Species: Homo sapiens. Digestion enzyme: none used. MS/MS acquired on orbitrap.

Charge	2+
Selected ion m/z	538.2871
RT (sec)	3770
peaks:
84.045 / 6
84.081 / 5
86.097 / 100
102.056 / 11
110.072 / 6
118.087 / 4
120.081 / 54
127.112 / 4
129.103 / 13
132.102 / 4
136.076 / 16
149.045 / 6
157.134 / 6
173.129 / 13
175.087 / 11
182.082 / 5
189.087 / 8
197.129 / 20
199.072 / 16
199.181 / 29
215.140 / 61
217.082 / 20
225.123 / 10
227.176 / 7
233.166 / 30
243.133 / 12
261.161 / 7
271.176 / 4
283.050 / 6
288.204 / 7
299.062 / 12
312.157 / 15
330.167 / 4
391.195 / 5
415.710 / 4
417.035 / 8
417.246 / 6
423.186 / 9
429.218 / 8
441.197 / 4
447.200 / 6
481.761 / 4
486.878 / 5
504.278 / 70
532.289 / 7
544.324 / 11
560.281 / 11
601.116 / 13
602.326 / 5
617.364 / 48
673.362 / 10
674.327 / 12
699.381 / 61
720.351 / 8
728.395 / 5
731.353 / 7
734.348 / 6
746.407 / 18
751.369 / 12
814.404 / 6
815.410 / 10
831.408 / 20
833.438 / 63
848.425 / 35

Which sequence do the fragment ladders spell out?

Taking the precursor at m/z 538.2871 with its charge of 2+, we get a neutral mass of 1074.560 Da.

The y series goes from the C-terminus, and its starting value is water plus a proton (19.018):
y1 132.102: +113.084 = L/I
y2 288.204: +156.102 = R
y3 417.246: +129.042 = E
y4 504.278: +87.032 = S
y5 617.364: +113.086 = L/I
y6 746.407: +129.043 = E
y7 833.438: +87.031 = S
Delta (MH+ - last y): 242.13 = a gap that may be E + L/I, or K + N (this step gives no order)

We read the b series from the N-terminus, starting from a proton (1.007):
b2 243.133: +242.126 = a gap that may be E + L/I, or K + N (this step gives no order)
b3 330.167: +87.034 = S

Putting the steps together: <gap 242.126>SELSERL. This is not a full sequence. I and L are not distinguished.

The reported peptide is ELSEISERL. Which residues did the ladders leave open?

The gap of 242.126 is EL, calculated 242.127.
Total: 1074.556 Da calculated, 1074.560 Da from the precursor.

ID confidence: high, 99%
What each peak is: 84.045 E-H2O immonium | 86.097 L/I immonium | 102.056 a1 | 132.102 y1 | 189.087 internal-SE-CO | 199.072 internal-SE-H2O | 215.140 a2 | 217.082 internal-SE | 225.123 b2-H2O | 243.133 b2 | 271.176 y2-NH3 | 288.204 y2 | 312.157 b3-H2O | 330.167 b3 | 417.246 y3 | 441.197 b4-H2O | 504.278 y4 | 617.364 y5 | 728.395 y6-H2O | 746.407 y6 | 833.438 y7